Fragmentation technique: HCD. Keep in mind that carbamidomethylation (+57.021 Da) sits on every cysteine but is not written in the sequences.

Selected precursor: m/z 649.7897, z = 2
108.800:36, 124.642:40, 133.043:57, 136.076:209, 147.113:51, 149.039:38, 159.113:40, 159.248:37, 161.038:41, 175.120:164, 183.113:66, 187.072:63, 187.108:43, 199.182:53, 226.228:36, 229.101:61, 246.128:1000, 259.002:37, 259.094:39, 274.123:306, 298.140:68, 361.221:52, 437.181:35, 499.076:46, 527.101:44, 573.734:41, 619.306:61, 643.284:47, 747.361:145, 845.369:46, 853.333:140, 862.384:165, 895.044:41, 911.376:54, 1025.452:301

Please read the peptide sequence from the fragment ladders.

With a charge of 2+, the precursor at m/z 649.7897 amounts to 1297.565 Da as a neutral molecule.

Beginning at water plus a proton (19.018), read the y ions from the C-terminus:
y1 175.120: +156.102 = R
y3 361.221: +186.101 = possibly S + V (order not shown)
y5 619.306: +258.085 = possibly E + E
y6 747.361: +128.055 = Q
y7 862.384: +115.023 = possibly D
y8 1025.452: +163.068 = Y
From the final y ion to the full peptide (MH+): 273.12 = possibly C(+57.02) + L/I, or S + W (order not shown)

b fragments, read from the N-terminus, starting with one proton (1.007):
b2 274.123: +273.116 = possibly C(+57.02) + L/I, or S + W (order not shown)
b3 437.181: +163.058 = Y

Putting the steps together: <273.116>Y<115.023>Q<258.085><186.101>R. This is not a full sequence.

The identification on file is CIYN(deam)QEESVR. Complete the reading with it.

C(cam)I weighs 273.115, for the gap of 273.116.
N(deam) weighs 115.027, for the gap of 115.023.
EE weighs 258.085, for the gap of 258.085.
SV weighs 186.100, for the gap of 186.101.
Calculated mass 1297.561 Da; observed 1297.565 Da.

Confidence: 95%
Peak identities: 133.043 [a1] | 136.076 [imm(Y)] | 159.113 [int. SV-CO] | 175.120 [y1] | 187.108 [int. SV] | 246.128 [a2] | 259.094 [int. EE] | 274.123 [b2] | 361.221 [y3] | 437.181 [b3] | 619.306 [y5] | 747.361 [y6] | 845.369 [y7-NH3] | 862.384 [y7] | 1025.452 [y8]